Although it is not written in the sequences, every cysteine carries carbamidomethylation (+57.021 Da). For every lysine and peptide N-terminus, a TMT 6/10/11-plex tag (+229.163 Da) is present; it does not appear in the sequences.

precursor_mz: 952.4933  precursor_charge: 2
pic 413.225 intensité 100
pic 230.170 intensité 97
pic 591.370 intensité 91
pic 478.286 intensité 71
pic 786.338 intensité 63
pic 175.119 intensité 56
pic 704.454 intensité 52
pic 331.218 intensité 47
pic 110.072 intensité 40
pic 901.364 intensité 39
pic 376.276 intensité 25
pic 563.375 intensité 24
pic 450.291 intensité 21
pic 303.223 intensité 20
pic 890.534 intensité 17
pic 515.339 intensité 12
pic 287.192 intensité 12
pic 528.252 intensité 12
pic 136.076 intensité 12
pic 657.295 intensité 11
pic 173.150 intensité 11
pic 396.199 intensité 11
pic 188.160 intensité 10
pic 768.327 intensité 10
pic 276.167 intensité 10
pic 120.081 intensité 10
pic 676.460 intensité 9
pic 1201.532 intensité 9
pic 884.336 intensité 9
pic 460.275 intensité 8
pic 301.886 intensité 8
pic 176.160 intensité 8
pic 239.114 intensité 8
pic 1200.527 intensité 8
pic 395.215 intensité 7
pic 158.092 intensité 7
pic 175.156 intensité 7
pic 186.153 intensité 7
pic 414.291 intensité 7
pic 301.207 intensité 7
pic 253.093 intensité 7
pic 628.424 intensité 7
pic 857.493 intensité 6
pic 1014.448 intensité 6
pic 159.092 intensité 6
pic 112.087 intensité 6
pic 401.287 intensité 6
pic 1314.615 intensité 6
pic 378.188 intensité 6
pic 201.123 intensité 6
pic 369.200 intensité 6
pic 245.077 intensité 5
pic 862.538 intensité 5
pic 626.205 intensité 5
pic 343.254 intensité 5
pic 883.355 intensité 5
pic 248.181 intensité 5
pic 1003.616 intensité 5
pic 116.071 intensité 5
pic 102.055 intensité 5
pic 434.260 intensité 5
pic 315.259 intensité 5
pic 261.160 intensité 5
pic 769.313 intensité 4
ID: TFLIWIN(+0.98)EEDHTR
How sure: 99%
Not ruled out: none
PTMs: deamidation on N7 | Molecular formula: C84[13C]4H131N20[15N]O26 | Precursor error: +2.2 ppm | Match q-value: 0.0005 | Protein: Creatine kinase S-type, mitochondrial (Ckmt2, Q6P8J7) | Organism: Mus musculus | Residues the ladder does not order: none
Identified fragments: 102.055 imm E, 110.072 imm H, 112.087 imm R-17, 120.081 imm F, 158.092 y1-17, 159.092 imm W, 175.119 y1, 230.170 intact tag, 239.114 internal-HT, 245.077 internal-N(+0.98)E, 253.093 internal-DH, 261.160 internal-FL, 276.167 y2, 303.223 a1, 331.218 b1, 395.215 y3-18, 396.199 y3-17, 413.225 y3, 450.291 a2, 460.275 b2-18, 478.286 b2, 528.252 y4, 563.375 a3, 591.370 b3, 657.295 y5, 676.460 a4, 704.454 b4, 768.327 y6-18, 769.313 y6-17, 786.338 y6, 862.538 a5, 883.355 y7-18, 884.336 y7-17, 890.534 b5, 901.364 y7, 1003.616 b6, 1014.448 y8, 1200.527 y9, 1201.532 y9 iso1

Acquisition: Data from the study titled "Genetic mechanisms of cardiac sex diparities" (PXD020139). Organism(s): Mus musculus. Conditions of this sample: material: heart; mixed conditions: sexes and strains or genotypes in one TMT set; fraction: 3. Digestion enzyme: trypsin. For these measurements the instrument was Q Exactive HF and fragmentation was done by HCD.